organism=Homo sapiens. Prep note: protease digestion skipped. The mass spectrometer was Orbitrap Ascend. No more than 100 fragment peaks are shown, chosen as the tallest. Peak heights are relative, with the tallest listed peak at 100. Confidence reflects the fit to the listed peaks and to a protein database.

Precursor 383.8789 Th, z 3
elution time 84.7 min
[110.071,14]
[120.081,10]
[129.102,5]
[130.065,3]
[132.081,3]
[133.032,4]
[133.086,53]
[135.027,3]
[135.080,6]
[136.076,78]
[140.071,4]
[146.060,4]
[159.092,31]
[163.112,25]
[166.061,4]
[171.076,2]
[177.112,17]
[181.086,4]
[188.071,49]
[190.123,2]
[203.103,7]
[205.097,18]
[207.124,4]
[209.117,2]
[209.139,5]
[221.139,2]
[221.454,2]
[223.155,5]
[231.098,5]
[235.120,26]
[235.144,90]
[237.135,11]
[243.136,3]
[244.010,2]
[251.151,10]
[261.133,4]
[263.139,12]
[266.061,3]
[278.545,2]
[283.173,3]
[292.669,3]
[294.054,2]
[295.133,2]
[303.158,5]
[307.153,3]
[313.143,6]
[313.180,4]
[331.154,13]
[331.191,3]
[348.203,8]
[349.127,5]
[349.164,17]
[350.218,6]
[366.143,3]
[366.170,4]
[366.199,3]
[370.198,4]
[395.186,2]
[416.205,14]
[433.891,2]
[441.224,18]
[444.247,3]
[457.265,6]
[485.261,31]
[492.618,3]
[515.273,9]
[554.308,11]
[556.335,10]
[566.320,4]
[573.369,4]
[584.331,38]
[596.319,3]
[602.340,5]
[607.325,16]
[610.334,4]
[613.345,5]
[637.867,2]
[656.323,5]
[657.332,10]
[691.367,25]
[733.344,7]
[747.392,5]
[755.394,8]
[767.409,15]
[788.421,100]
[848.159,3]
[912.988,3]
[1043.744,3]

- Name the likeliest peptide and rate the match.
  {"VYVPHIHVW": "very high, 99%"}

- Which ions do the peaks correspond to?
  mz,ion
205.10,y1
441.22,y3
554.31,y4
691.37,y5
788.42,y6
444.25,y7 2+
263.14,b2
596.32,b5
235.14,a2
348.20,internal PHI
350.22,internal IHV
485.26,internal PHIH
584.33,internal PHIHV
110.07,H immonium
136.08,Y immonium
159.09,W immonium